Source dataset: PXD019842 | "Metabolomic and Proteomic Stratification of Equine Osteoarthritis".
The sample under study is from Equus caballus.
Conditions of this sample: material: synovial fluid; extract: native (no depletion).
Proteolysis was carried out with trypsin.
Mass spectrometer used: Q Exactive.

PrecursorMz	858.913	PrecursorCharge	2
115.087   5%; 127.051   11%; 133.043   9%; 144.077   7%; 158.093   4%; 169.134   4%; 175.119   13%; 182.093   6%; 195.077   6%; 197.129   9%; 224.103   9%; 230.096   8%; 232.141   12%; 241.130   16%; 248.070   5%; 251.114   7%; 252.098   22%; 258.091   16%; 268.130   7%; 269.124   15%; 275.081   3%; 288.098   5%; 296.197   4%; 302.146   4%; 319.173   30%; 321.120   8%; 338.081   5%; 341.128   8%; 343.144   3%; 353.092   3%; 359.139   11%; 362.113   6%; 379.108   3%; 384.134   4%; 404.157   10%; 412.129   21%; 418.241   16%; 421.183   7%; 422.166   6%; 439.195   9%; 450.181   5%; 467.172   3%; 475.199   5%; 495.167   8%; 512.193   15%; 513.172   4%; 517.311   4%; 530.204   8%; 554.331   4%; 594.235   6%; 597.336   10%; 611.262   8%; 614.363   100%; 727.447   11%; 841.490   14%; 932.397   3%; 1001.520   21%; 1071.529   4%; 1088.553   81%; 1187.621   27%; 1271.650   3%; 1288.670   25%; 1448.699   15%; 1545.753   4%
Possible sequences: {"[+57.0215]-NPC[+57.0215]TVSC[+57.0215]NIPVVSGR": "medium"}
Neutral mass: 1715.811 Da
Assignments: 133.043 [immonium C(cam)]; 144.077 [a_1]; 158.093 [y_1-NH3]; 169.134 [internal PV-CO]; 175.119 [y_1]; 197.129 [internal PV]; 230.096 [internal PC[+57.0215]-CO]; 232.141 [y_2]; 241.130 [a_2]; 248.070 [internal SC[+57.0215]]; 251.114 [b_2-H2O]; 252.098 [b_2-NH3]; 258.091 [internal PC[+57.0215]]; 269.124 [b_2]; 275.081 [internal C[+57.0215]N]; 296.197 [internal PVV]; 302.146 [y_3-NH3]; 319.173 [y_3]; 341.128 [internal PC[+57.0215]T-H2O]; 359.139 [internal PC[+57.0215]T]; 362.113 [internal SC[+57.0215]N]; 412.129 [b_3-NH3]; 418.241 [y_4]; 475.199 [internal SC[+57.0215]NI]; 512.193 [b_4-H2O]; 513.172 [b_4-NH3]; 517.311 [y_5]; 530.204 [b_4]; 597.336 [y_6-NH3]; 611.262 [b_5-H2O]; 614.363 [y_6]; 727.447 [y_7]; 841.490 [y_8]; 1001.520 [y_9]; 1071.529 [y_10-NH3]; 1088.553 [y_10]; 1187.621 [y_11]; 1271.650 [y_12-NH3]; 1288.670 [y_12]; 1448.699 [y_13]; 1545.753 [y_14]